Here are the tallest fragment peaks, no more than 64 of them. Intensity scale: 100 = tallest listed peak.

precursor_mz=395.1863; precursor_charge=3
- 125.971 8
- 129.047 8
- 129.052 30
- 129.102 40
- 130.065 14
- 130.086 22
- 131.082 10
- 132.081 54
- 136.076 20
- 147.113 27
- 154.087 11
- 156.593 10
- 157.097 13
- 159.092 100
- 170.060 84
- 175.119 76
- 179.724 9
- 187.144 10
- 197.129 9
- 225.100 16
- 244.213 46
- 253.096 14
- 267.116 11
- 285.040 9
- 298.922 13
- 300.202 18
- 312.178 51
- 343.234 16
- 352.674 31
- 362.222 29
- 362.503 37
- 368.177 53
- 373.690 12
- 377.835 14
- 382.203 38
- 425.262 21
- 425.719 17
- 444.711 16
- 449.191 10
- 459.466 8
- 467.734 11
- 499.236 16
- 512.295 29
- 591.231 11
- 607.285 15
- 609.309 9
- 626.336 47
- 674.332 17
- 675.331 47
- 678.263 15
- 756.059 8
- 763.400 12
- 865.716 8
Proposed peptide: WM[+15.9949]SHNSLHR
How sure: 99%
Error: +1.5 ppm
Source protein: RBR-type E3 ubiquitin transferase (EHI_096780, C4LWI8)
Taxon: Entamoeba histolytica
Order taken from the database: none
What each peak is: 156.59 is y2^2, 159.09 is imm(W), 175.12 is y1, 312.18 is y2, 373.69 is y6-NH3^2, 382.20 is y6^2, 425.26 is y3, 425.72 is y7^2, 499.24 is y8^2, 512.30 is y4, 609.31 is y5-NH3, 626.34 is y5, 763.40 is y6

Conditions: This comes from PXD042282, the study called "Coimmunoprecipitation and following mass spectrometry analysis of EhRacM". The sample under study is from Entamoeba histolytica HM-1:IMSS. Recorded for this sample: strain: HM-1:IMSS; material: trophozoites; genotype: empty vector (pEhEx-HA mock); treatment: DSP crosslinking; medium: BIS medium; extract: anti-HA co-immunoprecipitation eluate. Protease: trypsin. Data were collected on Orbitrap Fusion Lumos.